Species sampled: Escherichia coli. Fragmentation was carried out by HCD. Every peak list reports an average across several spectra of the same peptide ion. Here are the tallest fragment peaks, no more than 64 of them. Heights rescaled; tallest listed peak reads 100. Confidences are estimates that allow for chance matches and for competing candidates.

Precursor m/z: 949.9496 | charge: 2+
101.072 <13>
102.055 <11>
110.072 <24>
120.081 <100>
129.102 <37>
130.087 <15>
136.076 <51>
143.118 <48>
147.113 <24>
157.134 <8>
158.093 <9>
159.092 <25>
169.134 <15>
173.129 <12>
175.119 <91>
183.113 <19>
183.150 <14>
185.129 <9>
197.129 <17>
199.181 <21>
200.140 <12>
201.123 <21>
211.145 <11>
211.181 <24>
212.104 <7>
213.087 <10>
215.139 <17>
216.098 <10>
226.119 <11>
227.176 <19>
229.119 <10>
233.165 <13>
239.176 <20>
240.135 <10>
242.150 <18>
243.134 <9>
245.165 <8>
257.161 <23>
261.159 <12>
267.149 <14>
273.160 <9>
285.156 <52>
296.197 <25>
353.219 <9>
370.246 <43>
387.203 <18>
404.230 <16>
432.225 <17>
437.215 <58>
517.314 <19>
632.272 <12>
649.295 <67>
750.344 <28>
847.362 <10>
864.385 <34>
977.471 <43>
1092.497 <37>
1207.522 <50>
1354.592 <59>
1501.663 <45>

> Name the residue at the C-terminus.
Arginine, R.

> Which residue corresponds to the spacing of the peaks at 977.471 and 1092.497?
The difference is 115.026, which corresponds to aspartate (D), residue mass 115.027.

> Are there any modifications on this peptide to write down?
The answer is no.

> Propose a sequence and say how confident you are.
GIGGLFFDDLNTPDFDR [almost certain, 99%]

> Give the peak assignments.
imm. F (120.081); y1 (175.119); y5 (649.295); y11 (1354.592); y3 (437.215); b4 (285.156); y10 (1207.522); a2 (143.118); y12 (1501.663); y8 (977.471); y9 (1092.497); y7 (864.385); y6 (750.344); a4 (257.161); DL-CO internal (201.123); LF-CO internal (233.165); a3 (200.140); y5-NH3 (632.272); LF internal (261.159); PD internal (213.087); NT internal (216.098); DL internal (229.119); y7-NH3 (847.362); y1-NH3 (158.093)

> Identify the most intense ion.
Peak at m/z 120.081, assigned imm. F: the immonium ion of phenylalanine.

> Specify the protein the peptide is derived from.
Oxygen-dependent coproporphyrinogen-III oxidase (hemF, P36553), residues 181 to 197.

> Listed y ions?
y1, y3, y5, y6, y7, y8, y9, y10, y11 and y12.

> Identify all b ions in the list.
b4.